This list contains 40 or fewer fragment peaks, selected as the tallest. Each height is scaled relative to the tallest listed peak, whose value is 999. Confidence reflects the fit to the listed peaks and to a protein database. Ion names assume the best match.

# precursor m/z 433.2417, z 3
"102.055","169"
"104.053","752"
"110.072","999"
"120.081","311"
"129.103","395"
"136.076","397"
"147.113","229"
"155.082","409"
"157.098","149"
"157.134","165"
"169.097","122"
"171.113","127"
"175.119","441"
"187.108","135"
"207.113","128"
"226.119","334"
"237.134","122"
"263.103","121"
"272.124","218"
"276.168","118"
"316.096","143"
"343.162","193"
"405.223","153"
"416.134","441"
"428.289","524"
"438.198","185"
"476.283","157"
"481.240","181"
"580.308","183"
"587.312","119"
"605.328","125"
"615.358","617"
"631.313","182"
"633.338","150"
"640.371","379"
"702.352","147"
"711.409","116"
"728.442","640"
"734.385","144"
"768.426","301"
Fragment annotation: 102.055 = Imm-E, 110.072 = Imm-H, 175.119 = y(1), 276.168 = y(2), 476.283 = y(4), 481.240 = b(4), 580.308 = b(5), 587.312 = y(5)-H2O, 605.328 = y(5)
Best candidate: TLHEVIETVTR, 99%
Modified residues: none
Chemical formula: C56H96N16O19
Monoisotopic mass: 1296.7038 Da
Precursor mass error: -0.4 ppm
Source protein: Isoleucine--tRNA ligase (ileS, A0ABY3Z8U7)
Taxon: Streptomyces rimosus
Measured neutral mass: 1296.703 Da

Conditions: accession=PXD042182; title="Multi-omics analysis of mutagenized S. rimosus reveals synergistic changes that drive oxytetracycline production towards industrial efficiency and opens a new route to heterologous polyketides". The sample comes from Streptomyces rimosus subsp. rimosus. Digested with trypsin. These spectra were measured on Q Exactive HF. The peak lists were processed by MaxQuant, which moves fragments of known charge to their 1+ m/z.